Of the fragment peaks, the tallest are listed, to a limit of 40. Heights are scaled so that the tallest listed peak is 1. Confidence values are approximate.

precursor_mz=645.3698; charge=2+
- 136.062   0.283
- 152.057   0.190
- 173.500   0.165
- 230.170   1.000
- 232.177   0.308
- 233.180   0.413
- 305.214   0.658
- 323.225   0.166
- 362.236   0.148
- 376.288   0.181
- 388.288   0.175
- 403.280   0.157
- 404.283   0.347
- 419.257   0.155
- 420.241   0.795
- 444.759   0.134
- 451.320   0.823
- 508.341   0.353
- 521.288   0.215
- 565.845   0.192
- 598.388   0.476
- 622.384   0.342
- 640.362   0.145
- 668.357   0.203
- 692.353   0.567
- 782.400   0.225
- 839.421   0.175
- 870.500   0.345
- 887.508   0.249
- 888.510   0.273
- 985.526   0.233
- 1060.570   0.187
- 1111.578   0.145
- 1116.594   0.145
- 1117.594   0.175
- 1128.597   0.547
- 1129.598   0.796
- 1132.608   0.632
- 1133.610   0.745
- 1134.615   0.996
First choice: (+304.21)-GGTGDFK(+304.21) [firm]
Precursor error: -1.7 ppm
Share of listed intensity explained: 21%
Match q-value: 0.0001
Neutral mass: 1288.725 Da
Stretches of unproven order: T3-D5
Annotation:
- 136.062   0.283 unassigned
- 152.057   0.190 unassigned
- 173.500   0.165 unassigned
- 230.170   1.000 unassigned
- 232.177   0.308 unassigned
- 233.180   0.413 unassigned
- 305.214   0.658 intact tag
- 323.225   0.166 unassigned
- 362.236   0.148 b1
- 376.288   0.181 unassigned
- 388.288   0.175 unassigned
- 403.280   0.157 unassigned
- 404.283   0.347 unassigned
- 419.257   0.155 b2
- 420.241   0.795 unassigned
- 444.759   0.134 unassigned
- 451.320   0.823 y1
- 508.341   0.353 unassigned
- 521.288   0.215 unassigned
- 565.845   0.192 unassigned
- 598.388   0.476 y2
- 622.384   0.342 unassigned
- 640.362   0.145 unassigned
- 668.357   0.203 unassigned
- 692.353   0.567 b5
- 782.400   0.225 unassigned
- 839.421   0.175 b6
- 870.500   0.345 unassigned
- 887.508   0.249 unassigned
- 888.510   0.273 unassigned
- 985.526   0.233 unassigned
- 1060.570   0.187 unassigned
- 1111.578   0.145 unassigned
- 1116.594   0.145 unassigned
- 1117.594   0.175 unassigned
- 1128.597   0.547 unassigned
- 1129.598   0.796 unassigned
- 1132.608   0.632 unassigned
- 1133.610   0.745 unassigned
- 1134.615   0.996 unassigned

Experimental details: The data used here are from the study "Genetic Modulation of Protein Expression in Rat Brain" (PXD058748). The sample material stems from Rattus norvegicus. Recorded for this sample: material: whole brain. Enzymatic digestion was performed using trypsin. Data were collected with HCD fragmentation on Orbitrap Fusion.